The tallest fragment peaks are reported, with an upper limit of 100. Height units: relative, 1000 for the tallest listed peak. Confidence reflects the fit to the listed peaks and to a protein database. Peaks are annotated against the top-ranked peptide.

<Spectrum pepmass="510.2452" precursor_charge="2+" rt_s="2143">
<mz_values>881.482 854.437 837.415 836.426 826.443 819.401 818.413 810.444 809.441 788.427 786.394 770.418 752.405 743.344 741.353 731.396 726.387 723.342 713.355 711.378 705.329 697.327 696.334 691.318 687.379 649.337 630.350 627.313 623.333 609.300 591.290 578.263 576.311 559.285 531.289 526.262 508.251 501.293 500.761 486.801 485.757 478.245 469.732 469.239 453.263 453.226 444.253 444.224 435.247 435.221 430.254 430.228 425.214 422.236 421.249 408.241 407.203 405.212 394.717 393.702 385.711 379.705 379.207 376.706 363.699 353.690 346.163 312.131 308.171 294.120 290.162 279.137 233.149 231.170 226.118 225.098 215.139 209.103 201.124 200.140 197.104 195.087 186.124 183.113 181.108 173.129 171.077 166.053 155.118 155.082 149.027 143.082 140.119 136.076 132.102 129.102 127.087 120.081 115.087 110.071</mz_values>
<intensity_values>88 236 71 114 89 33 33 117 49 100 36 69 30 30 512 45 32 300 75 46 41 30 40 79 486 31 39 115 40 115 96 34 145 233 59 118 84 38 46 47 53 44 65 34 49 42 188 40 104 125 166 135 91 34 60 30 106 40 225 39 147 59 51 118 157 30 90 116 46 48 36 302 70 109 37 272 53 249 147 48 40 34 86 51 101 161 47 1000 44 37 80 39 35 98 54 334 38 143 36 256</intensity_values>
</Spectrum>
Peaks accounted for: y1 166.053 | b7 741.353 | y2 279.137 | b7-H2O 723.342 | b2 225.098 | Imm-H 110.071 | b8 854.437 | y4-CH4SO 430.228 | b5 526.262 | b3 312.131 | b6-H2O 609.300 | b6 627.313 | b8-H2O 836.426 | b4-H2O 407.203 | b4 425.214 | a8 826.443 | b5-H2O 508.251 | a7 713.355 | b8-NH3 837.415 | y2-CH4SO 215.139 | b3-H2O 294.120 | y7-CH4SO 731.396 | parent-CH4SO 2+ 478.245 | a2 197.104
Best candidate: SHSLTTNIM[Oxidation]
Posterior probability: 0.99
Share of listed intensity explained: 41%; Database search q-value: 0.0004; Protein match: Fibrinogen alpha chain (FGA, P02671); Location: 102-110; Organism: Homo sapiens; Stretches of unproven order: S1-H2

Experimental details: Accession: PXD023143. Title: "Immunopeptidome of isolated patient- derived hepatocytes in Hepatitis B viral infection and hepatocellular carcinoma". The sample comes from Homo sapiens. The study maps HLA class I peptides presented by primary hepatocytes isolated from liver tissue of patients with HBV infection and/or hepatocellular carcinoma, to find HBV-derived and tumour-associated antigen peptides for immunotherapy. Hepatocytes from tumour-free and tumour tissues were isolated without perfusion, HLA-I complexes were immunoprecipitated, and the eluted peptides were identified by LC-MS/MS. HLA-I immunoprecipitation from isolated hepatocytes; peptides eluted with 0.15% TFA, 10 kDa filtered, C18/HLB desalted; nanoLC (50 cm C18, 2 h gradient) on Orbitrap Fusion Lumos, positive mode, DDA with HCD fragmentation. The sample: extract: HLA-I bound peptides (immunoprecipitation). The peptides went into the measurement without being digested by a protease. Precursors were fragmented using HCD; instrument: Orbitrap Fusion Lumos.